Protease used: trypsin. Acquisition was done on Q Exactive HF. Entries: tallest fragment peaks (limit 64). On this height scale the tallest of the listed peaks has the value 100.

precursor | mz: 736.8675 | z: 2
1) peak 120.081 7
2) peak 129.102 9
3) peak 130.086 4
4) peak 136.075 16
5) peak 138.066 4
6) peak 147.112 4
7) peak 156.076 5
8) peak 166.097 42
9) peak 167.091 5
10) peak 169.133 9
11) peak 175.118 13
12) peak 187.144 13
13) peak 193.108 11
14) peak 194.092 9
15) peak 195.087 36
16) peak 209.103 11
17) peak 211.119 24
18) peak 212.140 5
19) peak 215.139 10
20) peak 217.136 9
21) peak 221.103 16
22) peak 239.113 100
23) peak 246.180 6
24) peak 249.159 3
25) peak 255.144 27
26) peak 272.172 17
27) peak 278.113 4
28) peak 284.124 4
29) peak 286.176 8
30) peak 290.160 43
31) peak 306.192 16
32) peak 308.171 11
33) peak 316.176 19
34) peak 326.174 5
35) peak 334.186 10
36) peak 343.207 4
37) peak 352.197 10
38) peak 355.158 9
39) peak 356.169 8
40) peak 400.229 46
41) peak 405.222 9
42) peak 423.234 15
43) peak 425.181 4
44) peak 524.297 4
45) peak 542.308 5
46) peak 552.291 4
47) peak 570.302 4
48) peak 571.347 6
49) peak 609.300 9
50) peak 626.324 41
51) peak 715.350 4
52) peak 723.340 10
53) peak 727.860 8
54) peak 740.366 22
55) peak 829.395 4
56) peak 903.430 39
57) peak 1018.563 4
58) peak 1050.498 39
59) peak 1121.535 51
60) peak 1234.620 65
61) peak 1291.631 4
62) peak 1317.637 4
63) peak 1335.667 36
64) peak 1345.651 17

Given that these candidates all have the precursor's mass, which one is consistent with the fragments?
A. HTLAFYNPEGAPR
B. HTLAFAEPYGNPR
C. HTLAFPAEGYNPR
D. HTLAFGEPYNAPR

Pick A, HTLAFYNPEGAPR. Matched ions (b and y): 15 for A, 11 for B, 12 for C and 12 for D.

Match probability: 99%
Assignments:
175.118	y1
272.172	y2
343.207	y3
400.229	y4
626.324	y6
740.366	y7
903.430	y8
1050.498	y9
1121.535	y10
1234.620	y11
1335.667	y12
239.113	b2
352.197	b3
423.234	b4
570.302	b5
255.144	y2-NH3
609.300	y6-NH3
723.340	y7-NH3
221.103	b2-H2O
334.186	b3-H2O
405.222	b4-H2O
552.291	b5-H2O
715.350	b6-H2O
829.395	b7-H2O
211.119	a2
542.308	a5
727.860	p-H2O^2
187.144	TL-CO internal
215.139	TL internal
278.113	YN internal
284.124	PEG internal
286.176	TLA internal
355.158	PEGA internal
425.181	FYN internal
120.081	immonium F
136.075	immonium Y